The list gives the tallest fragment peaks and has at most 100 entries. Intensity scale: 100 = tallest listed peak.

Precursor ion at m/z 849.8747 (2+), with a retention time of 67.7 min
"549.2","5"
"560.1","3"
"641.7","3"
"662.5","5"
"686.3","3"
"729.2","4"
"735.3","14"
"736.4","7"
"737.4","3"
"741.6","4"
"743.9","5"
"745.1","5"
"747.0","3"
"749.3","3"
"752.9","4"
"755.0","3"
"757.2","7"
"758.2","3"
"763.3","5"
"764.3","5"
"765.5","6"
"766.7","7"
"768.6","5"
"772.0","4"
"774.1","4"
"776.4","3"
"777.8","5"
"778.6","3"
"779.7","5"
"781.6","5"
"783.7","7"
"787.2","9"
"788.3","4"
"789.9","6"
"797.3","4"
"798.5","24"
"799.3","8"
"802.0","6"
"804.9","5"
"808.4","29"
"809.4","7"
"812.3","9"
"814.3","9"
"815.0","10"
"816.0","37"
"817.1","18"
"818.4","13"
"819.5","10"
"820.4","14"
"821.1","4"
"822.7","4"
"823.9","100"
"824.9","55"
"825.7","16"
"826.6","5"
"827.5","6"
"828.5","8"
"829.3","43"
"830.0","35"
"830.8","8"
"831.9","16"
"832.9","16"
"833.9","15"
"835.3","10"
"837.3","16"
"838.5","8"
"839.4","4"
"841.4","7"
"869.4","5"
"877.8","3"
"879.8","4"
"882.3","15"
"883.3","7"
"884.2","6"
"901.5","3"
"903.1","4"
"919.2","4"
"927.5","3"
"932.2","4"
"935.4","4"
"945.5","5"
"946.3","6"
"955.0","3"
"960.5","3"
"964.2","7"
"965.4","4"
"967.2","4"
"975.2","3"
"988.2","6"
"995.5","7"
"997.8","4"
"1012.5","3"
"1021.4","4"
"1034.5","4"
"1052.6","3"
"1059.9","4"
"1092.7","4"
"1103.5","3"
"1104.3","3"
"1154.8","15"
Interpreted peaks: 549.2: y(4)+, 735.3: y(6)+, 882.3: y(7)+, 964.2: b(8)+, 1021.4: b(9)+, 946.3: b(8)-H2O+, 736.4: y(6)+ 13C, 883.3: y(7)+ 13C, 965.4: b(8)+ 13C
Top hit: DADEC[Carbamidomethyl]LLFGEEIC[Carbamidomethyl]K
Confidence: fairly high
Competing matches: none in contention
Modified residues: carbamidomethylation on C5 and carbamidomethylation on C13
Precursor error: +4.2 ppm
Cleavages seen: 4 of 13
Residues whose order the peaks leave open: D1-L7, E11-K14

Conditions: Protein digestion was performed with trypsin. Fragmentation: CID. Low-resolution MS/MS; allow 0.5 m/z on fragment masses.